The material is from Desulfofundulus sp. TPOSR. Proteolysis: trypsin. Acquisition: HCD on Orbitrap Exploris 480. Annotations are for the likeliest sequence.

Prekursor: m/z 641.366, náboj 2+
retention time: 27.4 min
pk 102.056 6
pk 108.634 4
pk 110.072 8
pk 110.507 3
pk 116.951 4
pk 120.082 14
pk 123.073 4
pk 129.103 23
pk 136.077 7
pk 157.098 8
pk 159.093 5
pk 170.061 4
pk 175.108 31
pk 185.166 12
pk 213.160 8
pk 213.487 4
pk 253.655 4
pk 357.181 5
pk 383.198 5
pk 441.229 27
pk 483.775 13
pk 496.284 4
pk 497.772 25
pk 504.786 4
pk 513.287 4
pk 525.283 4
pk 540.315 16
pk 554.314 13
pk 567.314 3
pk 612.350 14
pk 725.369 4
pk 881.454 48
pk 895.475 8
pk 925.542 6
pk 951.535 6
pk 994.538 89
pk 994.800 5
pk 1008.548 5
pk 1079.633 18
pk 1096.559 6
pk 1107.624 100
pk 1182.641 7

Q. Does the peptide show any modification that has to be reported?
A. No, none.

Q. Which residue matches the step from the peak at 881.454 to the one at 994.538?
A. The residue mass of leucine or isoleucine (L/I) is 113.084, which matches the gap of 113.084.

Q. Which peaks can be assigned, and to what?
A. y2 +VG (175.108); b2 +VG (157.098); b4 +AE (357.181); b6 +VR (612.350); b9 +PGD (881.454); b9 2+ (441.229); b10 +I (994.538); b10 2+ (497.772); b11 +L (1107.624); b11 2+ (554.314); a2 (129.103); a11 (1079.633); int(LV-CO) (185.166); int(LV) (213.160); int(PGDI) (383.198); imm. E (102.056)

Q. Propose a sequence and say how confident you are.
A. VGAEVRPGDILVG (confidence 99%)

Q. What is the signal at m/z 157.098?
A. Peak m/z 157.098 -> b2: the first 2 residues (VG), charge 1+.

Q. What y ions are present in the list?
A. y2.

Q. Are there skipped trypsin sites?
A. No.